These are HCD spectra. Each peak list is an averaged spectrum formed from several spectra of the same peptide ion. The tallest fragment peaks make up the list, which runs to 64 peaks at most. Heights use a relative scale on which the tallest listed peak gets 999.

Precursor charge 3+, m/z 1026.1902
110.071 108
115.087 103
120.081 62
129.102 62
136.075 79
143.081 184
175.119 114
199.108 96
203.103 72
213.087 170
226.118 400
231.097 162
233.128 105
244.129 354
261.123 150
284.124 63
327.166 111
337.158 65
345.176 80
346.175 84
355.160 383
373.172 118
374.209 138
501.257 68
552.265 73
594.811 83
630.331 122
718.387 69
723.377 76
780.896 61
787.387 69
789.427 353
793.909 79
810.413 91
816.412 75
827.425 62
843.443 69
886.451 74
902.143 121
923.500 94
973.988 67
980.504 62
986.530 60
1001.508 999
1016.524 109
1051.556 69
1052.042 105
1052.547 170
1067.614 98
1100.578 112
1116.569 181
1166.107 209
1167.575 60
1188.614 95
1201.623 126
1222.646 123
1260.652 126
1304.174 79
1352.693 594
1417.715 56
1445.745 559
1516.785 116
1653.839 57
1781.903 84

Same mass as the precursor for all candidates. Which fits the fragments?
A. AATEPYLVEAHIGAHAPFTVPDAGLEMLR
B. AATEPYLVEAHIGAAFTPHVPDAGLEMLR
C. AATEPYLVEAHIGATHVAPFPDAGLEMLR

A, sequence AATEPYLVEAHIGAHAPFTVPDAGLEMLR. b and y ions that find a matching peak: 25 for A, 19 for B and 18 for C.

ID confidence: almost certain
Labelled peaks: 110.071 -> immonium H, 115.087 -> a2, 120.081 -> immonium F, 136.075 -> immonium Y, 143.081 -> b2, 175.119 -> y1, 203.103 -> int. TE-28, 213.087 -> int. PD, 226.118 -> b3-18, 231.097 -> int. TE, 233.128 -> int. PY-28, 244.129 -> b3, 261.123 -> int. PY, 284.124 -> int. PDA, 337.158 -> int. GAHA, 345.176 -> a4, 346.175 -> int. PFT, 355.160 -> b4-18, 373.172 -> b4, 374.209 -> int. PYL, 501.257 -> y9^2, 718.387 -> y6, 723.377 -> y13^2, 780.896 -> b15^2, 789.427 -> y7, 816.412 -> b16^2, 827.425 -> y15^2, 886.451 -> y8-18, 1001.508 -> y9, 1016.524 -> y19^2, 1052.042 -> y20^2, 1052.547 -> y20^2 isotope, 1100.578 -> y10, 1116.569 -> y21^2, 1166.107 -> y22^2, 1201.623 -> y11, 1222.646 -> y23^2, 1304.174 -> y24^2, 1352.693 -> b13, 1445.745 -> y13, 1516.785 -> y14, 1653.839 -> y15, 1781.903 -> y17